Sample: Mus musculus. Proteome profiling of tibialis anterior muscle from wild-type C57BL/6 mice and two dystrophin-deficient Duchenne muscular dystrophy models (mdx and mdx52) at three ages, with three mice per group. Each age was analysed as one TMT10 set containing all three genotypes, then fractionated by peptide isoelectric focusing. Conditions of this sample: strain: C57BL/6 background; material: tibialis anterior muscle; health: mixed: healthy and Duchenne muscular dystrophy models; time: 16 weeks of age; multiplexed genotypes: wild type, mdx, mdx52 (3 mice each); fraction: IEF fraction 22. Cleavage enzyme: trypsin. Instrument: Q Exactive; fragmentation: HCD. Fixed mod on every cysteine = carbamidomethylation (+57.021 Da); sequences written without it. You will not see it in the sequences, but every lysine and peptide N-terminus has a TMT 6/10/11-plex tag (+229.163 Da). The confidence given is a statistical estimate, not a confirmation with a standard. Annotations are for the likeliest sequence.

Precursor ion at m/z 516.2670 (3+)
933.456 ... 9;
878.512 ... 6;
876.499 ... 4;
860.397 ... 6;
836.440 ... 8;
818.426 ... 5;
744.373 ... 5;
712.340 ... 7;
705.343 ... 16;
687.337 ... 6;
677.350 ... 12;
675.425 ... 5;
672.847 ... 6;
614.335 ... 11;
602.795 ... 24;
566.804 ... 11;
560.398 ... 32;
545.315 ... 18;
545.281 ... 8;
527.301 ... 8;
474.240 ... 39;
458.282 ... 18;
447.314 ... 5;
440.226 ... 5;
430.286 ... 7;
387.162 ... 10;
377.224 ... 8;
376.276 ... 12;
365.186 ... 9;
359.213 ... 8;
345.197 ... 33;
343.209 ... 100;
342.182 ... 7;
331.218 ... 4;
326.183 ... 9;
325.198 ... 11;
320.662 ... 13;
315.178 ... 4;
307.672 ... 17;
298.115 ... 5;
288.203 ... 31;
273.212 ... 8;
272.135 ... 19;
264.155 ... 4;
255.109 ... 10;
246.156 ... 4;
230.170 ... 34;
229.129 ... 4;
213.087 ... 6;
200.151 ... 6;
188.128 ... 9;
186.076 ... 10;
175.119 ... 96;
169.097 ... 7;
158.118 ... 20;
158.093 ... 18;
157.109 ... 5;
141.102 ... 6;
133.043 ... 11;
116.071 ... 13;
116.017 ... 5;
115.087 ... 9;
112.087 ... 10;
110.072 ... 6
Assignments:
ion	m/z
y1 +R	175.119
y2 +A	246.156
y3 +P	343.209
y5 +RD	614.335
y5^2	307.672
y6^2 +N[Deamidated]	365.186
b1 +D	345.197
b2 +I	458.282
b3 +S	545.315
b4 +C	705.343
b5 +L	818.426
b6 +N[Deamidated]	933.456
b7^2 +R	545.281
b8^2 +D	602.795
y1-H2O	157.109
y1-NH3	158.093
y2-NH3	229.129
y3-H2O	325.198
y3-NH3	326.183
y4-H2O	440.226
y6-NH3	712.340
b3-H2O	527.301
b4-H2O	687.337
a2	430.286
a4	677.350
int PA-CO	141.102
int PA	169.097
int DP	213.087
int N[Deamidated]R	272.135
int N[Deamidated]RD	387.162
int ISCL	474.240
R-NH3 immonium	112.087
C(cam) immonium	133.043
intact tag	230.170
Rank 1: DISCLN[Deamidated]RDPAR
Confidence: near certain
Chemical formula: C60[13C]4H108N19[15N]O22S
Backbone bonds with an ion: 10 of 10
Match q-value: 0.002
From protein: Mitochondrial import inner membrane translocase subunit TIM50 (Timm50, Q9D880)
Position in protein: 233-243
Protein's organism: Mus musculus
Precursor neutral mass: 1545.779 Da